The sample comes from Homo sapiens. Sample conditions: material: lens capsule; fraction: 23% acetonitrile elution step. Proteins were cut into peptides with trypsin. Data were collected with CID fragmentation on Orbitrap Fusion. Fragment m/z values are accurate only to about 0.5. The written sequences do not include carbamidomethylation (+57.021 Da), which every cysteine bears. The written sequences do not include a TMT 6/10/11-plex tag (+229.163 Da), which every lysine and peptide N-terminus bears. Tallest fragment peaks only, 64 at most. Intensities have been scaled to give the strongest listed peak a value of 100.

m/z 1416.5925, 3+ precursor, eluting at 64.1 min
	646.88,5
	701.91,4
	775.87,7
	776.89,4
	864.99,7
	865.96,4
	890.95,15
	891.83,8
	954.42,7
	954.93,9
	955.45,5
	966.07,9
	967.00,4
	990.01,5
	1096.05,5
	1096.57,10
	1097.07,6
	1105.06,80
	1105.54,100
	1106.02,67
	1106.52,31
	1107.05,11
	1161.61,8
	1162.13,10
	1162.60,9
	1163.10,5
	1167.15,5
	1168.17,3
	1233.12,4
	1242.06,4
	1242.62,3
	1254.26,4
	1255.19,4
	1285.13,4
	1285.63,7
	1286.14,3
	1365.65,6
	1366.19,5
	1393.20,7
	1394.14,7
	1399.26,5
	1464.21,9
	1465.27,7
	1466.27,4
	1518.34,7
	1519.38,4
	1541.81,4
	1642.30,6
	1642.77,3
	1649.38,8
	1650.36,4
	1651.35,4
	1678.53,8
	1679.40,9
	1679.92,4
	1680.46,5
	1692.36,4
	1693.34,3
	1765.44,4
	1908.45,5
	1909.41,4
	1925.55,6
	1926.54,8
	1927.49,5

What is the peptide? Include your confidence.
AQCIYTGGSSYTCSCLPGFSGDGQACQDVDECQPSR [almost certain, 99%]

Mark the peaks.
| m/z | ion |
|---|---|
| 1105.54 | y20++ |
| 890.95 | y7 |
| 1096.57 | b18++ or y20-NH3++ |
| 1162.13 | y21++ |
| 966.07 | b6 |
| 1464.21 | y12 |
| 954.93 | y17++ |
| 1679.40 | b13 13C |
| 1678.53 | b13 |
| 891.83 | y7 13C |
| 1926.54 | b15 13C |
| 1649.38 | y14 |
| 775.87 | y6 |
| 1393.20 | y11 |
| 864.99 | b5 |
| 1394.14 | y11 13C |
| 1465.27 | y12 13C |
| 1518.34 | b12 |
| 1925.55 | b15 |
| 1167.15 | b9 |
| 990.01 | y8 |
| 646.88 | y5 |
| 1399.26 | b11-H2O |
| 1254.26 | b10 |
| 701.91 | b4 |
| 1285.13 | y23++ |
| 865.96 | b5 13C |
| 1650.36 | y14 13C |
| 967.00 | b6 13C |
| 776.89 | y6 13C |
| 1519.38 | b12 13C |
| 1255.19 | b10 13C |
| 1765.44 | b14 |
| 1168.17 | b9 13C |

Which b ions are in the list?
b4, b5, b6, b9, b10, b12, b13, b14 and b15.